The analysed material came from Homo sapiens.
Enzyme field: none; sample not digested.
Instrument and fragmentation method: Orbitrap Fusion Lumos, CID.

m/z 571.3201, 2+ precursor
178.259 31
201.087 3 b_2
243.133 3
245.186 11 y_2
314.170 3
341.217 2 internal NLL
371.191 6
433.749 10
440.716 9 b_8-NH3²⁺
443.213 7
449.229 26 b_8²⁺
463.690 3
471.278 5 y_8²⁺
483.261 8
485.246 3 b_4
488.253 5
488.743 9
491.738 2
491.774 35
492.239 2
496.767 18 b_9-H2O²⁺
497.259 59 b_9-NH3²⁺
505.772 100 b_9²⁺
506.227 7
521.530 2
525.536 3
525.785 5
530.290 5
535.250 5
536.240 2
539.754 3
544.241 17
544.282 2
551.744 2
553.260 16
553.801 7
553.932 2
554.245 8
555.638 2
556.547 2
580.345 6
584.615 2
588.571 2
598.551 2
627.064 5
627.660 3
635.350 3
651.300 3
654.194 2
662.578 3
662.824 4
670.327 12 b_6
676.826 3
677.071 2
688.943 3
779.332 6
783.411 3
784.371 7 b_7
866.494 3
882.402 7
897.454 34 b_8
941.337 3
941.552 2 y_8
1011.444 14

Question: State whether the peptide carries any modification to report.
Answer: No, none.

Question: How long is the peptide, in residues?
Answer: It has 10 residues.

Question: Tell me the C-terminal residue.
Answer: L/I, leucine or isoleucine.

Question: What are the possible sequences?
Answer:
  AEQRGQNLLL, 0.99

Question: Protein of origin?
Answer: Nucleoprotein TPR (TPR, P12270), residues 807 to 816.

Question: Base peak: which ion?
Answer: The m/z 505.772 peak is b_9²⁺, meaning the first 9 residues (AEQRGQNLL), charge 2+.

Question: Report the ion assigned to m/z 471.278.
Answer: m/z 471.278, ion y_8²⁺, the last 8 residues (QRGQNLLL), charge 2+.